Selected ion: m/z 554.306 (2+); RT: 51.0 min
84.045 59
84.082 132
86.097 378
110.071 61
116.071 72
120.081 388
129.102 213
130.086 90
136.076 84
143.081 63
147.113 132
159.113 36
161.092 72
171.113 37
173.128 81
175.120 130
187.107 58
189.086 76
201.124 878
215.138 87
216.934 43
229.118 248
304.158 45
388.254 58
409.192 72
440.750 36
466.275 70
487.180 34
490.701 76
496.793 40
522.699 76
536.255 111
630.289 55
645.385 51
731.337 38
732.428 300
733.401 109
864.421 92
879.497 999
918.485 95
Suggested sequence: DIFSKEGALK [99%]
Molecular formula: C50H82N12O16
Intensity explained: 69%
Bonds covered: 6 of 9
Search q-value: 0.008
Protein: Rab GTPase-activating protein 1-like, isoform 10 (RABGAP1L, B7ZAP0)
Location: 148-157
Measured neutral mass: 1106.597 Da
Marked peaks: {"y8+": 879.497, "a2+": 201.124, "Imm-F": 120.081, "Imm-L/I": 86.097, "y7+": 732.428, "b2+": 229.118, "y1-H2O+": 129.102, "y1+": 147.113, "Imm-K-NH3": 84.082, "y1-NH3+": 130.086, "Imm-E-H2O": 84.045, "y4+": 388.254, "y6+": 645.385, "y9++": 496.793}

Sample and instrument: Sample organism: Homo sapiens. Recorded for this sample: extract: MHC class I immunoprecipitated peptides. The peptides under study were measured in the absence of a protease digestion step. Instrument | orbitrap.